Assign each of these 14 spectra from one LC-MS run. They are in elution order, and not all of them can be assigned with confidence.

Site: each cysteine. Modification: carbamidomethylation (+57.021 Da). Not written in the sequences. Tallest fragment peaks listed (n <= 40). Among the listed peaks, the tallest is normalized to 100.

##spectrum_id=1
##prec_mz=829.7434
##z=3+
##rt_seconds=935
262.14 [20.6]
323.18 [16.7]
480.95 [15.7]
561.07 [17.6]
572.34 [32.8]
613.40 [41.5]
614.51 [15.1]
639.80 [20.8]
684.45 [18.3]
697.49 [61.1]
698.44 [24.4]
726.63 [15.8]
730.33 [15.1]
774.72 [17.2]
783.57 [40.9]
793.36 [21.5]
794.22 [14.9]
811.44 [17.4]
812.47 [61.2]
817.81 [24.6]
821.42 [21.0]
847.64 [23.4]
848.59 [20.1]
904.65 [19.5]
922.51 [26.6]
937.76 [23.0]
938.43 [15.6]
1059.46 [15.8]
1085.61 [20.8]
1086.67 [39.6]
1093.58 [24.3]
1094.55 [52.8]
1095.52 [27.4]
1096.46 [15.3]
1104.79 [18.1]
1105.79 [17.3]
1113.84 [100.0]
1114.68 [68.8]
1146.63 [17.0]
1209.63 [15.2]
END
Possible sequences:
#1 RKVTKPHLCSADGDEITMAN(deam)SR 0.90
Molecular formula: C101H171N33O36S2; Explained intensity: 53%; Backbone bonds with an ion: 10 of 21; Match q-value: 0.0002; From protein: Lengsin (Lgsn, Q7TT51); Order not shown by the fragments: R1-K5, P6-H7, S10-A11, G13-D14, T17-N20, S21-R22
Fragment ions: 262.14 y2 +SR, 793.36 y7, 922.51 y8 +E, 1094.55 y10 +GD, 1209.63 y11 +D, 684.45 y13++ +SA, 937.76 y17++, 613.40 b5, 847.64 b7 +PH, 480.95 b8++ +L, 561.07 b9++ +C, 639.80 b11++ +SA, 697.49 b12++ +D, 783.57 b14++ +GD, 904.65 b16++ +EI, 1113.84 b20++, 1104.79 b20-H2O++, 614.51 b5 isotope, 1095.52 y10 isotope

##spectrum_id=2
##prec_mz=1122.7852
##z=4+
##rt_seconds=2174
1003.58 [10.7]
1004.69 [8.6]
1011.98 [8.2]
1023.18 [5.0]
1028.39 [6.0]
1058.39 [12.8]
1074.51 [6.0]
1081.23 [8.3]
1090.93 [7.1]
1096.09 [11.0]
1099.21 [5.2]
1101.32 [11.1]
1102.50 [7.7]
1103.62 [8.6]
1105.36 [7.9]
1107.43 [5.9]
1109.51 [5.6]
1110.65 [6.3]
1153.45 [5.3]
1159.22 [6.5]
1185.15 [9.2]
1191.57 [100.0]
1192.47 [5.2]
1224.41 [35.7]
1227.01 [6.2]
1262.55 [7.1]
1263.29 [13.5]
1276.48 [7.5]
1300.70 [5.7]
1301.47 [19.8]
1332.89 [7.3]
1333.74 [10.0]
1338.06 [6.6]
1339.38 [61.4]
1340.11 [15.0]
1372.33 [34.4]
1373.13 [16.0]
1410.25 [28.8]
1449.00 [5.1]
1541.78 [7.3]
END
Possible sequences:
#1 MEIVDDDVPSFHAHGYQEKVSSVRVQSGTWVGYQYPGYR isolated at M+1 0.35
Fragment ions: 1003.58 y8, 1224.41 y32+++, 1339.38 y35+++ +DDD, 1372.33 y36+++ +V, 1101.32 b10, 1004.69 y8 isotope

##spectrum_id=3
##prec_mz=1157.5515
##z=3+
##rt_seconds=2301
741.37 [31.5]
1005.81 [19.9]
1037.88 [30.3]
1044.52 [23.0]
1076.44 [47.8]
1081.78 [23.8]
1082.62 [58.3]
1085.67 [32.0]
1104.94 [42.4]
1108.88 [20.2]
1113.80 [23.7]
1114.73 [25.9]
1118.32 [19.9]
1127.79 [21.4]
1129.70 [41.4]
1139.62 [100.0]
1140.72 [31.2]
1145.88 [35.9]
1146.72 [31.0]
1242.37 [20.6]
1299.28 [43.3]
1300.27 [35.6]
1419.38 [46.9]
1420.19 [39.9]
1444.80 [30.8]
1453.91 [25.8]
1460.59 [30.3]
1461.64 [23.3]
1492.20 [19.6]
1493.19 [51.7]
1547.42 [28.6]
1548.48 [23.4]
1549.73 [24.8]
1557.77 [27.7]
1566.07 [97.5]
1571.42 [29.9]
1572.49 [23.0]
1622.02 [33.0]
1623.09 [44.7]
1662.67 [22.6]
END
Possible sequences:
#1 IIIFEQENFQGHSHELSGPCPN(deam)LKETGMEK 0.45
#2 IIIFEQ(deam)ENFQGHSHELSGPCPNLKETGMEK 0.10
#3 IIIFEQEN(deam)FQGHSHELSGPCPNLKETGMEK 0.10
#4 IIIFEQENFQ(deam)GHSHELSGPCPNLKETGMEK 0.05
These differ only in where the modification sits.
Fragment ions (best match): 1076.44 y19++, 1104.94 y20++ +G, 1242.37 y22++ +FQ, 1566.07 y27++, 1044.52 y27+++, 1623.09 y28++ +I, 1005.81 b17++, 1082.62 b19++ +GP, 1453.91 b25++, 1108.88 b29+++, 1662.67 b29++ or b14-H2O

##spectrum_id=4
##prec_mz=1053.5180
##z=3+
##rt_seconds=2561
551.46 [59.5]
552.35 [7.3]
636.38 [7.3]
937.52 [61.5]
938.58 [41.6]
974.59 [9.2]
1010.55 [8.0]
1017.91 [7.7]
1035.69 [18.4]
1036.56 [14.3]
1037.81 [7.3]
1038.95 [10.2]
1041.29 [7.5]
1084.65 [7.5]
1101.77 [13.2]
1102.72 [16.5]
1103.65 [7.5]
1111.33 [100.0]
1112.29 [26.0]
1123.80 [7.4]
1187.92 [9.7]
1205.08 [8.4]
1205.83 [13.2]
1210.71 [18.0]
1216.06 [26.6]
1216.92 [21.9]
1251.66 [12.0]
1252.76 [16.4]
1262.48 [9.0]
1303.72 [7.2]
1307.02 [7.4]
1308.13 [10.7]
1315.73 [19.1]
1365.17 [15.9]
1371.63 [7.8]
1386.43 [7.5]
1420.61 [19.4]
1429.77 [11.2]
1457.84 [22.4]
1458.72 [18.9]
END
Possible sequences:
#1 RYRLPSNVDQSALSCSLSADGMLTFSGPK isolated at M+1 0.85
Molecular formula: C134H217N39O45S2; Explained intensity: 57%; Backbone bonds with an ion: 7 of 28; From protein: Alpha-crystallin A chain (Cryaa, P24623); Order not shown by the fragments: R1-D9, Q10-L17, A19-D20, G21-M22, T24-G27, P28-K29
Fragment ions: 636.38 y6, 937.52 y9 +GML, 1123.80 y11 +AD, 1210.71 y12 +S, 1101.77 b9, 551.46 b9++, 974.59 b17++, 1017.91 b18++ +S, 1111.33 b20++ +AD, 1205.08 b22++ +GM, 1457.84 b27++, 1035.69 y10-NH3, 1084.65 b9-NH3, 1252.76 b23-H2O++, 938.58 y9 isotope, 1036.56 y10-NH3 isotope

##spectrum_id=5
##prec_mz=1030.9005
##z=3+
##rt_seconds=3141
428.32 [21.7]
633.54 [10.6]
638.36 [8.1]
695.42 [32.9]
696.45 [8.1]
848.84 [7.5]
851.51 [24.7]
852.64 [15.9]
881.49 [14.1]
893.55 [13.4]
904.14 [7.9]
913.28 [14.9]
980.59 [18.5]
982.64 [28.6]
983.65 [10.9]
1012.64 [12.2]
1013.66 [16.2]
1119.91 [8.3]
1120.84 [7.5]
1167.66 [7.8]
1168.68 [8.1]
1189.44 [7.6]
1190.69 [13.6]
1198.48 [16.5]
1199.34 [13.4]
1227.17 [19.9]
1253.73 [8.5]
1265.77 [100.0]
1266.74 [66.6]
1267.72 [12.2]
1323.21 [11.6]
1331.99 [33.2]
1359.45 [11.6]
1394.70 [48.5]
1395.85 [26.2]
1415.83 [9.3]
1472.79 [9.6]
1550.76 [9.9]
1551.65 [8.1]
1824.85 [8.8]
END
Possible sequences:
#1 MLKPLAQVVSWSQAGVEPSVMGVGPIPAIK isolated at M+1 0.65
#2 MLKPLAQVVSWSQ(deam)AGVEPSVMGVGPIPAIK 0.20
A deamidated peptide is hard to tell from a heavier isotope of the unmodified one.
Fragment ions (best match): 428.32 y4, 638.36 y6 +PI, 695.42 y7 +G, 851.51 y9 +GV, 982.64 y10 +M, 1168.68 y12 +SV, 1265.77 y13 +P, 633.54 y13++, 1394.70 y14 +E, 1550.76 y16 +GV, 1359.45 y27++, 881.49 b8, 980.59 b9 +V, 1253.73 b11 +SW, 848.84 b16++, 1824.85 b17 +E, 913.28 b17++, 1119.91 b21++, 1198.48 b23++ +GV, 1331.99 b26++ +GPI, 1415.83 b28++ +PA, 1472.79 b29++ +I, 904.14 b17-H2O++, 696.45 y7 isotope, 852.64 y9 isotope, 983.65 y10 isotope, 1266.74 y13 isotope, 1395.85 y14 isotope, 1551.65 y16 isotope

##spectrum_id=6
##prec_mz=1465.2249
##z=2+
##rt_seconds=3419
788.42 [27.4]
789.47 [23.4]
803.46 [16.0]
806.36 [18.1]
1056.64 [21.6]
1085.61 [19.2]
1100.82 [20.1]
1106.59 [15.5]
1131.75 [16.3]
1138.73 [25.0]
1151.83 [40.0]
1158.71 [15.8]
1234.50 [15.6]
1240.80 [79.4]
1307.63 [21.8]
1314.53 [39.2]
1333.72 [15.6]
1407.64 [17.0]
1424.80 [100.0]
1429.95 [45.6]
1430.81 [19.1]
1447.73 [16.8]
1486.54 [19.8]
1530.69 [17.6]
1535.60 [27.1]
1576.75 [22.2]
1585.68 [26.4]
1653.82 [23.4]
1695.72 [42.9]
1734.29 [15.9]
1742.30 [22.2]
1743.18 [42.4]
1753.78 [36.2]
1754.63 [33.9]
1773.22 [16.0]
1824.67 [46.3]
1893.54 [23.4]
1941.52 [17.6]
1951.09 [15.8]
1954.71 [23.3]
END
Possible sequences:
#1 ETAFPFQPGSITEVCITFDQADLTIK isolated at M+1 0.60
Fragment ions: 788.42 y7, 1151.83 y10 +TFD, 1424.80 y12 +CI, 1753.78 y15 +TEV, 1240.80 y22++, 1314.53 y23++ +F, 1407.64 y12-NH3, 803.46 b7-H2O, 1158.71 b11-NH3, 1754.63 y15 isotope

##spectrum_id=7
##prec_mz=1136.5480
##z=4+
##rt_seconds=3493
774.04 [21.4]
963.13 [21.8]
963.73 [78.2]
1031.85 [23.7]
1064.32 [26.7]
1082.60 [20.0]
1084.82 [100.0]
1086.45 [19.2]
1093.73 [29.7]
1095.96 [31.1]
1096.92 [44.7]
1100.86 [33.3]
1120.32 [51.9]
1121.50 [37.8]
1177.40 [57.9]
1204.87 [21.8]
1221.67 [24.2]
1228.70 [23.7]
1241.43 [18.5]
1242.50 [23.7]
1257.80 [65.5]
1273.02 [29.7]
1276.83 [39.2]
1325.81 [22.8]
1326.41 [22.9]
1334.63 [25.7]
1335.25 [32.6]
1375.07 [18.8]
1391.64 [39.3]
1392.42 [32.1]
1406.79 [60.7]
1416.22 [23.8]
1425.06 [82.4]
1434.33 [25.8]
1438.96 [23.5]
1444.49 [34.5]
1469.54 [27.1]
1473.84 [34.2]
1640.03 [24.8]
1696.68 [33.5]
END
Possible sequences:
#1 VIDFHYPNELLQEYNWELADQPQN(deam)LEEILTHCQTTLK 0.30
#2 VIDFHYPNELLQEYNWELADQPQNLEEILTHCQ(deam)TTLK 0.20
#3 VIDFHYPNELLQEYNWELADQPQ(deam)NLEEILTHCQTTLK 0.20
#4 VIDFHYPNELLQEYNWELADQ(deam)PQNLEEILTHCQTTLK 0.10
These differ only in where the modification sits.
Fragment ions (best match): 963.73 y16++, 1084.82 y18++ +DQ, 1120.32 y19++ +A, 1177.40 y20++ +L, 1241.43 y21++ +E, 1334.63 y22++ +W, 1391.64 y23++ +N, 1444.49 y35+++, 1228.70 b10, 1469.54 b12 +LQ, 1031.85 b16++, 1095.96 b17++ +E, 1325.81 y22-H2O++ or y11-H2O

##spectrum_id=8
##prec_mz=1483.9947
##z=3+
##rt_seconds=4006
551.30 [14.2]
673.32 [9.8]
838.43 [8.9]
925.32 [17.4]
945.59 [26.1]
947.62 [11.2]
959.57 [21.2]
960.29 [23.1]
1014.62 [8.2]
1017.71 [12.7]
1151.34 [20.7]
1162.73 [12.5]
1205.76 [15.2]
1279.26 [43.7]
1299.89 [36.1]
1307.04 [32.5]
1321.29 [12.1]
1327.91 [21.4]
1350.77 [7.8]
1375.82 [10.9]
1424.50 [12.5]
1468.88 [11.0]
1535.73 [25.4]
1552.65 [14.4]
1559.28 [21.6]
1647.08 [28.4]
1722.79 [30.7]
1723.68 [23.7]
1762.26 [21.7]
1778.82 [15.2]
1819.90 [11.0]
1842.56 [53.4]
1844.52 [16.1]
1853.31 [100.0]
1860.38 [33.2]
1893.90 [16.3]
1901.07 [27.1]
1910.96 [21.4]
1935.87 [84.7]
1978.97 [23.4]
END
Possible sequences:
#1 KGELSDDYPSLQAMGWDGTEVGSFHVQ(deam)SGAWVCSQFPGYR 0.70
Fragment ions: 1014.62 y8, 1299.89 y10 +WV, 1279.26 y23++, 1559.28 y28++, 1722.79 y31++ +SLQ, 1853.31 y33++ +YP, 1910.96 y34++ +D, 1205.76 b11, 1535.73 b14 +QAM, 1778.82 b16 +GW, 1893.90 b17 +D, 1468.88 b27++, 1842.56 b34++, 1327.91 y24-H2O++, 1844.52 y33-H2O++, 947.62 b17++ or y25-H2O+++

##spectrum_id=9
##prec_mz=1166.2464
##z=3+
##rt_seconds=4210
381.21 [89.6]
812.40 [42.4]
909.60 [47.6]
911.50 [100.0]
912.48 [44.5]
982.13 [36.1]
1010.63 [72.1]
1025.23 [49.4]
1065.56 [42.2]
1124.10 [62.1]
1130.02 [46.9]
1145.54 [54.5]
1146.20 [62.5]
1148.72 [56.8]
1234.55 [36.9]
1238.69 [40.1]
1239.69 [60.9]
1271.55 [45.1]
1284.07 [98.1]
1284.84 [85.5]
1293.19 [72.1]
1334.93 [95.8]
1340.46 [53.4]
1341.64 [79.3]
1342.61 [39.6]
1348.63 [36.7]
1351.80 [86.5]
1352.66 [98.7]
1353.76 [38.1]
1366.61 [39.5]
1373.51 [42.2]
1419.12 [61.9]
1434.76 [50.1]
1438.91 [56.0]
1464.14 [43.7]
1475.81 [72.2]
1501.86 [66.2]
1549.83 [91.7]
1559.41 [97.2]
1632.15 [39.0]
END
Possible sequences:
#1 VQVLLEEAKDLLSDWLDSTGGSEVTDN(deam)SIFSK 0.60
#2 VQVLLEEAKDLLSDWLDSTGGSEVTDNSIFSK isolated at M+1 0.15
#3 VQ(deam)VLLEEAKDLLSDWLDSTGGSEVTDNSIFSK 0.05
Fragment ions (best match): 381.21 y3 +FSK, 912.48 y8, 1341.64 y13, 1130.02 y21++, 982.13 y27+++, 1010.63 b9, 1238.69 b11 +DL, 1351.80 b12 +L, 1438.91 b13 +S, 1293.19 b24++, 1632.15 b30++, 1342.61 y13 isotope

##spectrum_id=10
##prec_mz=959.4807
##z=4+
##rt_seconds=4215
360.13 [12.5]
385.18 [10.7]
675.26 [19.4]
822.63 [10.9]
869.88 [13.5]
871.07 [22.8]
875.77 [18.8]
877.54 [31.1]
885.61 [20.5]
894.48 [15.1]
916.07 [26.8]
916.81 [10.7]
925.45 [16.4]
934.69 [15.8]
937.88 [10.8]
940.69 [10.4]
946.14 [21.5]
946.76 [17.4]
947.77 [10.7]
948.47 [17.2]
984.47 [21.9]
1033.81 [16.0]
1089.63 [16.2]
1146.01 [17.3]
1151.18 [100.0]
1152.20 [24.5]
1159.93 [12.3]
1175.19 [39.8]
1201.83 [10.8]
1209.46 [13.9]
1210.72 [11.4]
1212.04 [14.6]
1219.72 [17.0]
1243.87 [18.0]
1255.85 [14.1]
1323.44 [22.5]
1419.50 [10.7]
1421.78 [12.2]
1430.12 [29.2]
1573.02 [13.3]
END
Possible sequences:
#1 NAQAPAHPSAHLEEDTVVAVLNTIHEIVSDSLDNAR isolated at M+1 0.55
#2 NAQAPAHPSAHLEEDTVVAVLN(deam)TIHEIVSDSLDNAR 0.10
#3 N(deam)AQAPAHPSAHLEEDTVVAVLNTIHEIVSDSLDNAR 0.10
Fragment ions (best match): 360.13 y3 +NAR, 675.26 y6 +SLD, 877.54 y8 +SD, 1089.63 y10 +IV, 948.47 y17++, 984.47 y18++ +A, 1033.81 y19++ +V, 1255.85 y23++, 1573.02 y29++, 385.18 b4, 934.69 b18++, 916.07 b26+++, 1430.12 b27++ +I, 925.45 b18-H2O++

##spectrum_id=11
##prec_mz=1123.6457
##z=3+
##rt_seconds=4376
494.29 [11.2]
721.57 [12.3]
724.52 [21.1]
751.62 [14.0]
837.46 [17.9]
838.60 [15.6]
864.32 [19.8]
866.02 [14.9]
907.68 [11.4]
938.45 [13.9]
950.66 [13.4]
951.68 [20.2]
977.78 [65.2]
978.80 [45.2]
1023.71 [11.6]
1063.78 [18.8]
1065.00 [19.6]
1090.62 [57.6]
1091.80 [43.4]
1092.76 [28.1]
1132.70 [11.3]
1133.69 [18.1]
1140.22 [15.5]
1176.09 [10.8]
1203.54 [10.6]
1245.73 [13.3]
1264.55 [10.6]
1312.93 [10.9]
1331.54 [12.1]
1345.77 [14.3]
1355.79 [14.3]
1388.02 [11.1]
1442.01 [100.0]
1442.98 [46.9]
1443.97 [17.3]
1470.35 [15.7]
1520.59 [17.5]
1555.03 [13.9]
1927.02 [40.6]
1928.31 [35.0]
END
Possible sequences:
#1 LLPALQDLILPENQLAALPVLPSGLEFLDVR isolated at M+1 0.60
#2 LLPALQDLILPEN(deam)QLAALPVLPSGLEFLDVR 0.25
#3 LLPALQDLILPENQ(deam)LAALPVLPSGLEFLDVR 0.05
A deamidated peptide is hard to tell from a heavier isotope of the unmodified one.
From protein: Opticin (Optc, A0A096MK02)
Fragment ions (best match): 1132.70 y10, 1245.73 y11 +L, 1442.01 y13 +PV, 721.57 y13++, 1555.03 y14 +L, 751.62 b7, 977.78 b9 +LI, 1090.62 b10 +L, 907.68 b17++, 1927.02 b18 +L, 978.80 b9 isotope, 1091.80 b10 isotope, 1442.98 y13 isotope

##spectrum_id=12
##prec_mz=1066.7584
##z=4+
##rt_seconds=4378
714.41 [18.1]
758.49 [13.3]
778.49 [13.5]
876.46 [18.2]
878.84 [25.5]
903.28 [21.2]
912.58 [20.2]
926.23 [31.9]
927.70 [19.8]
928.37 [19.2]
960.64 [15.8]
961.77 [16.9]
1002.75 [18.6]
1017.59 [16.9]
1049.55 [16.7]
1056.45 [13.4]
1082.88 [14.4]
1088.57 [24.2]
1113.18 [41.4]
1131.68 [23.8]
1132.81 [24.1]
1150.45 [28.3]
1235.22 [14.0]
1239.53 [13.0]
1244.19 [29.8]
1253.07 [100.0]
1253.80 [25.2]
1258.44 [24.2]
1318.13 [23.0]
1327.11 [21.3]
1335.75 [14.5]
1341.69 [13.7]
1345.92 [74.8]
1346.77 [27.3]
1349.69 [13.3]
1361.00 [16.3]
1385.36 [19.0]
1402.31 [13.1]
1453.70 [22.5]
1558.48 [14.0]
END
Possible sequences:
#1 WGQEEVSSVFPLTLGEPFEVEVSADTEHFHIYAQEQ(deam)K 0.25
#2 WGQEEVSSVFPLTLGEPFEVEVSADTEHFHIYAQ(deam)EQK 0.25
#3 WGQEEVSSVFPLTLGEPFEVEVSADTEHFHIYAQEQK isolated at M+1 0.25
Fragment ions (best match): 1017.59 y8, 1253.07 y21++, 1345.92 y23++ +GE, 1558.48 y27++, 1088.57 y28+++ +F, 1150.45 y30+++ +SV, 1002.75 b18++, 1341.69 b12-H2O, 903.28 b8 or y15++

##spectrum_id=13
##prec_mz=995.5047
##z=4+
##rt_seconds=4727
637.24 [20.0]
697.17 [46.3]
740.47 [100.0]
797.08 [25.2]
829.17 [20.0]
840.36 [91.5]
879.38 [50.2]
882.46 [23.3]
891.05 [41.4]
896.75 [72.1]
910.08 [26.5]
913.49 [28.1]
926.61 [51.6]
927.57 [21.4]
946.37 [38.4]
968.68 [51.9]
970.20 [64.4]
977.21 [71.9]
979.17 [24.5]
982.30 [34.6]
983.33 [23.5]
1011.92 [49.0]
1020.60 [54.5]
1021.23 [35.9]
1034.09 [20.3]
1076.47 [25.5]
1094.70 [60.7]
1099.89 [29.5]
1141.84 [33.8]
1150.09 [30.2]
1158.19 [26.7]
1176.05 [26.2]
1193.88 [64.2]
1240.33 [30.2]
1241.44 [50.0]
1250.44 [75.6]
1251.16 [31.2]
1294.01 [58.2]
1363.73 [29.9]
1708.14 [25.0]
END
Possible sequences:
#1 LFDQ(deam)FFGEHLLESDLFSTATSLSPFYLRPPSFLR 0.25
#2 LFDQFFGEHLLESDLFSTATSLSPFYLRPPSFLR isolated at M+1 0.05
Fragment ions (best match): 697.17 y11++, 740.47 y12++ +S, 797.08 y13++ +L, 891.05 y15++ +TS, 926.61 y16++ +A, 977.21 y17++ +T, 1020.60 y18++ +S, 1240.33 y32+++, 1099.89 b19++, 1193.88 b21++ +TS, 1250.44 b22++ +L, 1294.01 b23++ +S, 1363.73 y24-H2O++, 840.36 b14++ or y14++

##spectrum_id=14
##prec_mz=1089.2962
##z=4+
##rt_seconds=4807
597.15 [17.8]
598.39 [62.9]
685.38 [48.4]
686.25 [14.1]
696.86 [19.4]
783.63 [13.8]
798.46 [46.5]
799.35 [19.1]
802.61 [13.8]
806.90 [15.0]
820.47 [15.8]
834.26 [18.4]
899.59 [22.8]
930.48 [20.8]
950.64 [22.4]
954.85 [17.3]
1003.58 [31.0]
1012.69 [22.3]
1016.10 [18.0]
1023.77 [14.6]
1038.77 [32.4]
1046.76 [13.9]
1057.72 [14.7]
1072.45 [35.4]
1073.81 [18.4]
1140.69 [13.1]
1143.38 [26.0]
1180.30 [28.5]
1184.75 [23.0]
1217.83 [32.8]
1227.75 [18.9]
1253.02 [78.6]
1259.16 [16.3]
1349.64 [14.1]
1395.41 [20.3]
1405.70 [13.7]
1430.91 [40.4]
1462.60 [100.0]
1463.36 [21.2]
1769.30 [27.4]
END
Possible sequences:
#1 ALGPFYPSRLFDQFFGEGLFEYDLLPFLSSTISPYYR isolated at M+1 0.85
Molecular formula: C212H294N44O56; Explained intensity: 41%; Backbone bonds with an ion: 9 of 36; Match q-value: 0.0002; From protein: Alpha-crystallin A chain (Cryaa, P24623); Order not shown by the fragments: A1-F14, F15-L19, F20-L24, P26-L28, P34-R37
Fragment ions: 598.39 y4, 685.38 y5 +S, 798.46 y6 +I, 899.59 y7 +T, 1073.81 y9 +SS, 1430.91 y12 +PFL, 820.47 b14++, 1072.45 b19++, 1405.70 b24++, 1462.60 b25++ +L, 686.25 y5 isotope, 799.35 y6 isotope

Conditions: The sample was sourced from Rattus norvegicus. The study tests whether topical eye drops of DHED, a retina-targeted prodrug of 17β-estradiol, protect visual function and the retinal proteome after optic nerve crush in ovariectomized middle-aged female Brown Norway rats. Retinas from crushed and contralateral eyes of sham-operated rats, crushed eyes of ovariectomized rats given DHED or vehicle, and retinas of young intact females as a reference were analysed by label-free shotgun proteomics. Sample details: strain: Brown Norway; material: retina. Proteolytic enzyme: trypsin. Data acquired on LTQ Orbitrap Velos. Low-resolution MS/MS; allow 0.5 m/z on fragment masses.